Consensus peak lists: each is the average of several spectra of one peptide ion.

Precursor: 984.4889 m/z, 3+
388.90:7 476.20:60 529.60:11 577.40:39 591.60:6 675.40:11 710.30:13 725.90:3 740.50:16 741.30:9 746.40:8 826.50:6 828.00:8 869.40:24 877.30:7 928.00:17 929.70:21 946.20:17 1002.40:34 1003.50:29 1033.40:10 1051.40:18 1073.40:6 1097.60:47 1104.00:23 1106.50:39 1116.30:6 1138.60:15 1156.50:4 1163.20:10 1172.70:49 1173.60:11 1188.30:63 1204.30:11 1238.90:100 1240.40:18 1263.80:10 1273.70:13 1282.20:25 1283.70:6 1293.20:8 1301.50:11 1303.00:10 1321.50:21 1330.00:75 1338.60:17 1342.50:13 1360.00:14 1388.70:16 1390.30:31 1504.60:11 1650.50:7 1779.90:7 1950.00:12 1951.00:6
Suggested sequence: TLSSSAQASIEIDSLFEGIDFYTSITR - 90%
Mods: none | Molecular formula: C130H203N31O47 | Monoisotopic mass: 2950.4448 Da
Matched peaks:
- 577.40: y5
- 740.50: y6
- 1002.40: y8
- 1172.70: y10
- 1301.50: y11
- 1104.00: y19^2+
- 675.40: b7
- 746.40: b8
- 946.20: b10
- 1390.30: b14
- 1650.50: b16
- 1779.90: b17
- 1950.00: b19
- 1033.40: b20^2+
- 1106.50: b21^2+
- 1188.30: b22^2+
- 1338.60: b25^2+
- 869.40: y7-18
- 1283.70: y11-18
- 1360.00: y25-18^2+
- 1097.60: b21-18^2+
- 1330.00: b25-18^2+
- 476.20: y4 or b5
- 1051.40: y18-17^2+ or y18-18^2+
- 1238.90: y22^2+ or b23^2+
- 1282.20: y23^2+ or b24^2+
- 1173.60: y10 isotope
- 1951.00: b19 isotope

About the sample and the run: The specimen is from Schizosaccharomyces pombe. Fragmentation method: CID. MS2 resolution: low (0.5 m/z tolerance).